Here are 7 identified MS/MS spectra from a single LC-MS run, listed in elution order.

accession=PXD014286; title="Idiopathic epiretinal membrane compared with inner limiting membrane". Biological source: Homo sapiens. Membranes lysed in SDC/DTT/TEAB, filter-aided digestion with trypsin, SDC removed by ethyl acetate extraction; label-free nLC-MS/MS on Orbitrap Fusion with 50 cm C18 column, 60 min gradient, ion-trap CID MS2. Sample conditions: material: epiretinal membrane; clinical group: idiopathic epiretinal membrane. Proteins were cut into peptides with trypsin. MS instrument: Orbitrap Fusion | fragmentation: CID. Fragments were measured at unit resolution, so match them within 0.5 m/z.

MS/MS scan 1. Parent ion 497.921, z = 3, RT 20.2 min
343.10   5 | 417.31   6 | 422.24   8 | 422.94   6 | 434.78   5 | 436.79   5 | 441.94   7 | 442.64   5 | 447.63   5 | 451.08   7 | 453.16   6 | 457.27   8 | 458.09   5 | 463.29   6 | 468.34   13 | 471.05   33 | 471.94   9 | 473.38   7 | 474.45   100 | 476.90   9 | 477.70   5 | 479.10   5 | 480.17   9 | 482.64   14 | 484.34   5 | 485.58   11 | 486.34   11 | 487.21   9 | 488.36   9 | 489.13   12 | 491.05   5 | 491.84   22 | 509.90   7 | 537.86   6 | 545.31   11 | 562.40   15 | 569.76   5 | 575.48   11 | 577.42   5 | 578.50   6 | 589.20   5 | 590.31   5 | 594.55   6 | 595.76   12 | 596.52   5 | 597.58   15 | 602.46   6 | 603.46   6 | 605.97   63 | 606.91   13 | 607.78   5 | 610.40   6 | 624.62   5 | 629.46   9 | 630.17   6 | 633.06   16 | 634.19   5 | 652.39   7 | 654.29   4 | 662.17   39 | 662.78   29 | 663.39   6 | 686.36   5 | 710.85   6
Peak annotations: 545.31 y5, 457.27 y4-NH3, 474.45 b8(2+) or y4
Possible identities: {"SPTEEKFQAAVER": "high"}

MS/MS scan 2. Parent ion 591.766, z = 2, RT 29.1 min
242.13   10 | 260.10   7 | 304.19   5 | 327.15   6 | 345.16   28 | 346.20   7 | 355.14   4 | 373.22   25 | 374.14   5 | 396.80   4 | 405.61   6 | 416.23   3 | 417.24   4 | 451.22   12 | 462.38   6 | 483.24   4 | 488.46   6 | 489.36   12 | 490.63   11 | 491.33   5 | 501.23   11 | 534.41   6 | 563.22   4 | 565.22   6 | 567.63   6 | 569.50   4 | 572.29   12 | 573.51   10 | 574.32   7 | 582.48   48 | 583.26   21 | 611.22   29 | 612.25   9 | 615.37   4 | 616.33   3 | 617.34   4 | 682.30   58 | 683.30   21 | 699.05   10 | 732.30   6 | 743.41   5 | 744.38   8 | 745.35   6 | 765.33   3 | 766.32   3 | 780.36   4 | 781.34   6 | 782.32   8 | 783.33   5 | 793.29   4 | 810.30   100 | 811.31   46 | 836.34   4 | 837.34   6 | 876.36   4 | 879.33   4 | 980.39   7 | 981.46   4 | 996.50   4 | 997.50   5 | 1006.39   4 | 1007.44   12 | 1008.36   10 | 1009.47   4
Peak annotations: 304.19 y2 +ER, 451.22 y3 +F, 611.22 y4 +C[Carbamidomethyl], 682.30 y5 +A, 810.30 y6 +Q, 490.63 y8(2+) +GI, 260.10 b3 +DSG, 373.22 b4 +I, 501.23 b5 +Q, 572.29 b6 +A, 732.30 b7 +C[Carbamidomethyl], 879.33 b8 +F, 793.29 y6-NH3, 242.13 b3-H2O, 355.14 b4-H2O, 483.24 b5-H2O, 345.16 a4, 582.48 precursor-H2O(2+), 374.14 b4 iso1, 612.25 y4 iso1, 683.30 y5 iso1, 811.31 y6 iso1
Possible identities: {"DSGIQAC[Carbamidomethyl]FER": "very high"}

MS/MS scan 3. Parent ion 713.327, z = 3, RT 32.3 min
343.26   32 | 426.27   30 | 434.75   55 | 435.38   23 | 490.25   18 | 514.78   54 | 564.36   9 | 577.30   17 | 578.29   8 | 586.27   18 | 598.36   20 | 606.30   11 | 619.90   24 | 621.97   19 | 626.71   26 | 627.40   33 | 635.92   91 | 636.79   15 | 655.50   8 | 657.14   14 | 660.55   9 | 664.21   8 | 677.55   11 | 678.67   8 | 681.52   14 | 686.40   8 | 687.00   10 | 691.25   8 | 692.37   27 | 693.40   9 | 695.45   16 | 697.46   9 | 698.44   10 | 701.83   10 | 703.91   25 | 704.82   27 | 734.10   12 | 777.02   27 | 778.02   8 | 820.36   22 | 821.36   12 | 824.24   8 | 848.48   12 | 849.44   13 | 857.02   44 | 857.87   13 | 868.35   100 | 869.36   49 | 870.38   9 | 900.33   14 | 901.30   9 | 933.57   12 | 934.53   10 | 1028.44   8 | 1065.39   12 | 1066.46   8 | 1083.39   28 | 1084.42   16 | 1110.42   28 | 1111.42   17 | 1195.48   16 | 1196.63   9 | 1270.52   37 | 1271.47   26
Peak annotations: 426.27 y4, 586.27 y5 +C[Carbamidomethyl], 657.14 y6 +A, 868.35 y8 +PN, 434.75 y8(2+), 1028.44 y9 +C[Carbamidomethyl], 514.78 y9(2+), 619.90 y11(2+) +PL, 677.55 y12(2+) +D, 900.33 b9, 1110.42 b11 +PL, 1270.52 b12 +C[Carbamidomethyl], 635.92 b12(2+), 777.02 b15(2+) +PNA, 857.02 b16(2+) +C[Carbamidomethyl], 490.25 b10-H2O(2+), 626.71 b12-H2O(2+), 869.36 y8 iso1, 901.30 b9 iso1, 1111.42 b11 iso1, 1271.47 b12 iso1
Possible identities: {"GTIGFHDGDPLC[Carbamidomethyl]PNAC[Carbamidomethyl]PPGR": "high"}

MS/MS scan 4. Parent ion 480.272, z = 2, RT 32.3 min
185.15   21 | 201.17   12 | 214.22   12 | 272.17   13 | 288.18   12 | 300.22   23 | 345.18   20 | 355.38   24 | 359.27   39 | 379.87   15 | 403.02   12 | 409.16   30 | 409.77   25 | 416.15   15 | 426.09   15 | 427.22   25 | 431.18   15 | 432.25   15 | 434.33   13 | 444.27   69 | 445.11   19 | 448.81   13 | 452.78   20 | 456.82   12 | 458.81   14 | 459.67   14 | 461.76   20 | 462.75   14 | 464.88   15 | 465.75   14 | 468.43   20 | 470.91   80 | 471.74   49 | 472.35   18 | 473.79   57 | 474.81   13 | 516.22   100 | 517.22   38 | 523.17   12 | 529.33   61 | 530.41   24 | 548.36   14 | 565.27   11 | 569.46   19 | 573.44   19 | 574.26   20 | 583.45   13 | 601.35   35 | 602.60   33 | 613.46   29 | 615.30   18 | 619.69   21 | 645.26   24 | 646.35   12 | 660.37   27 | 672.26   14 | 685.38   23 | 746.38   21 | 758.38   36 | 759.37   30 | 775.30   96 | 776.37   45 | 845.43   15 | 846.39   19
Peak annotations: 288.18 y2 +IR, 359.27 y3 +A, 472.35 y4 +I, 529.33 y5 +G, 660.37 y6 +M, 775.30 y7 +D, 846.39 y8 +A, 185.15 b2 +LA, 300.22 b3 +D, 431.18 b4 +M, 601.35 b6 +GI, 672.26 b7 +A, 272.17 a3, 530.41 y5 iso1, 776.37 y7 iso1
Possible identities: {"LADMGIAIR": "high"}

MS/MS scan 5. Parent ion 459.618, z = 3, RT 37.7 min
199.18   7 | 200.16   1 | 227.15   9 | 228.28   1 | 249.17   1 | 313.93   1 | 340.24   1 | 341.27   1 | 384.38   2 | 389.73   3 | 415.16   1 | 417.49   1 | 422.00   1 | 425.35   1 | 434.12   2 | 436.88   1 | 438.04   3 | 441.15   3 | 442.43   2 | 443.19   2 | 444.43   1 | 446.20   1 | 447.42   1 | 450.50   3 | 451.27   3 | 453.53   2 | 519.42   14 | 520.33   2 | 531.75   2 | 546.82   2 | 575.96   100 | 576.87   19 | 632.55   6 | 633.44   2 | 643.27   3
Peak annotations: 519.42 y9(2+), 575.96 y10(2+) +L, 384.38 y10(3+), 632.55 y11(2+) +L, 227.15 b2 +LL, 199.18 a2
Possible identities: {"LLLLNLASNHLR": "very high"}

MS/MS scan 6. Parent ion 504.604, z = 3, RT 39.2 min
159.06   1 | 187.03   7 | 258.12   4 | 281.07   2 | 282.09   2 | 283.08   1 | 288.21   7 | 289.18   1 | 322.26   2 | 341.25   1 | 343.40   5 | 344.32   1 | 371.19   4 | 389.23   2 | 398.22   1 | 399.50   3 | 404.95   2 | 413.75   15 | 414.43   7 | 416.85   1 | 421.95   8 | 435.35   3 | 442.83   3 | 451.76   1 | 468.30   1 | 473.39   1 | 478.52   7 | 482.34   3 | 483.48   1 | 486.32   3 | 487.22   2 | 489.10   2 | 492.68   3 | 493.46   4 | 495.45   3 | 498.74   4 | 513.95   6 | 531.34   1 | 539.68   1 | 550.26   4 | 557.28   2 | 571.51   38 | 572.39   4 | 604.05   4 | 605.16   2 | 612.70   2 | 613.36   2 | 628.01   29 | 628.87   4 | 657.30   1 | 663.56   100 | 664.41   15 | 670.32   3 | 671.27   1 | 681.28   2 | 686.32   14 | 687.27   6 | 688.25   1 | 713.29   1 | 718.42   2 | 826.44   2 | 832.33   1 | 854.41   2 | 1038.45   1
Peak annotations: 288.21 y2 +LR, 686.32 y5 +PWD, 421.95 y6(2+) +R, 478.52 y7(2+) +L, 513.95 y8(2+) +A, 571.51 y9(2+) +D, 628.01 y10(2+) +L, 663.56 y11(2+) +A, 187.03 b2 +GE, 258.12 b3 +A, 371.19 b4 +L, 486.32 b5 +D, 557.28 b6 +A, 670.32 b7 +L, 826.44 b8 +R, 413.75 b8(2+), 612.70 b11(2+) +PWD, 671.27 b7 iso1, 687.27 y5 iso1
Possible identities: {"GEALDALRPWDLR": "very high"}

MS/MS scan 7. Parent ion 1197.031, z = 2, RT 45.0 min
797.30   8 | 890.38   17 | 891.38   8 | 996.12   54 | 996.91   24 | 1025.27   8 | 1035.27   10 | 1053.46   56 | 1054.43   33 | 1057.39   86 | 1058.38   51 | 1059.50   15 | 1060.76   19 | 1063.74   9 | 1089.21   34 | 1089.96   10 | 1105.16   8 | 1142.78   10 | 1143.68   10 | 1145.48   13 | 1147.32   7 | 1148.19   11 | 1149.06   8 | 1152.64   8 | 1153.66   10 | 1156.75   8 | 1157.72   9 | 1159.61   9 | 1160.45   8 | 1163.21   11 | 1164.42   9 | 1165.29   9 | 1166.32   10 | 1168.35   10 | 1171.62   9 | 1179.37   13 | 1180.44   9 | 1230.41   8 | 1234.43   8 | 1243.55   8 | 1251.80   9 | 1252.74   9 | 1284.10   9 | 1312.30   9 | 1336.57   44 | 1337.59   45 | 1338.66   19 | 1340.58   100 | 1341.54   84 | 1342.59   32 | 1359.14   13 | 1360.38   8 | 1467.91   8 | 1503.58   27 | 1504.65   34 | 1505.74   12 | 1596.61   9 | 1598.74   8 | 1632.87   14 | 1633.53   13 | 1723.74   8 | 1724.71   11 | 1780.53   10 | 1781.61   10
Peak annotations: 797.30 y6, 1057.39 y8 +PY, 1243.55 y9 +W, 1340.58 y10 +P, 1503.58 y11 +Y, 1723.74 y13 +GY, 996.12 y16(2+) +PLG, 890.38 b8, 1053.46 b9 +Y, 1336.57 b11 +PW, 1596.61 b13 +PY, 891.38 b8 iso1, 1054.43 b9 iso1, 1058.38 y8 iso1, 1337.59 b11 iso1, 1341.54 y10 iso1
Possible identities: {"IC[Carbamidomethyl]EPLGGYYPWPYNYQGC[Carbamidomethyl]R": "very high"}